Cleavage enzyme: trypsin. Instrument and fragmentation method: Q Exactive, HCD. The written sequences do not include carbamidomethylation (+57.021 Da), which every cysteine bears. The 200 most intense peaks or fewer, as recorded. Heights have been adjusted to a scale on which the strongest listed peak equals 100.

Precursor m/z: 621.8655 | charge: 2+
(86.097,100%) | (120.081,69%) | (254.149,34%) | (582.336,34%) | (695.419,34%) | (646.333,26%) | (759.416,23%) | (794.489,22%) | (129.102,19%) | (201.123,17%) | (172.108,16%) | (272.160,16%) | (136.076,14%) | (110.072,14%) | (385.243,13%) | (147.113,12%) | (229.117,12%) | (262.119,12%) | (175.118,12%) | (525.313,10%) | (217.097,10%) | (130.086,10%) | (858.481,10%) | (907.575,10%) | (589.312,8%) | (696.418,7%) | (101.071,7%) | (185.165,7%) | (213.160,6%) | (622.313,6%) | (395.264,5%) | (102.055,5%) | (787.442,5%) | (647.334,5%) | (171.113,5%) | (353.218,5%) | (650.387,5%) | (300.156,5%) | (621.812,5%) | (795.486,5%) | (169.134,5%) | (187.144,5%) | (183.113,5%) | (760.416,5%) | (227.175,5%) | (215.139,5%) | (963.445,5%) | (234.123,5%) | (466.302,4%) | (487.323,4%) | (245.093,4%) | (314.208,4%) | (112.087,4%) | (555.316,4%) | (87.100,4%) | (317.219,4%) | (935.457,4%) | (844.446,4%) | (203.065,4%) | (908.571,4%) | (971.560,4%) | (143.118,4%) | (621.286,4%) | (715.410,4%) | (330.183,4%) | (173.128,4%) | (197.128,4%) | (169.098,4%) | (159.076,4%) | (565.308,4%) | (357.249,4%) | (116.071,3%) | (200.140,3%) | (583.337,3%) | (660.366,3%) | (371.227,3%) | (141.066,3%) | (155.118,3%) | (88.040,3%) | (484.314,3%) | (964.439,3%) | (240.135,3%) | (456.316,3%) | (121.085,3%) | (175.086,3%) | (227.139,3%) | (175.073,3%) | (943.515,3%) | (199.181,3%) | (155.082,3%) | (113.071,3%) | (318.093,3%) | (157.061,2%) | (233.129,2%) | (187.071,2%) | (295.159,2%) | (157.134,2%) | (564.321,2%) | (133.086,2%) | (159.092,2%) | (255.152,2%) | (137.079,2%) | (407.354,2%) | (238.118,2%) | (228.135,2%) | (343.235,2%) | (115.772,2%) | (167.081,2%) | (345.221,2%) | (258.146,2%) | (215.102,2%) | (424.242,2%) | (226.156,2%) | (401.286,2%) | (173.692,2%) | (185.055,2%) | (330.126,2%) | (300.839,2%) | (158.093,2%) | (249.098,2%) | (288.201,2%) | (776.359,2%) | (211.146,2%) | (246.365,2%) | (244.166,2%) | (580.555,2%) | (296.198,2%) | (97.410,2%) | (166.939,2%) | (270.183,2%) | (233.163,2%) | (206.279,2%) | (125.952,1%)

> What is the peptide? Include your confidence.
* ASILVLGPM[+15.9949]VAR (99%)

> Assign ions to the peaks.
175.12: y1, 345.22: y3, 589.31: y5, 646.33: y6, 759.42: y7, 858.48: y8, 971.56: y9, 159.08: b2, 272.16: b3, 385.24: b4, 484.31: b5, 158.09: y1-NH3, 525.31: y5-CH4SO, 582.34: y6-CH4SO, 695.42: y7-CH4SO, 794.49: y8-CH4SO, 907.58: y9-CH4SO, 141.07: b2-H2O, 254.15: b3-H2O, 466.30: b5-H2O, 244.17: a3, 357.25: a4, 456.32: a5, 270.18: int VLG, 296.20: int SIL-H2O, 314.21: int SIL, 86.10: immonium L/I, 112.09: immonium R-NH3, 87.10: immonium L/I isotope, 255.15: b3-H2O isotope, 583.34: y6-CH4SO isotope, 647.33: y6 isotope, 696.42: y7-CH4SO isotope, 760.42: y7 isotope, 795.49: y8-CH4SO isotope, 908.57: y9-CH4SO isotope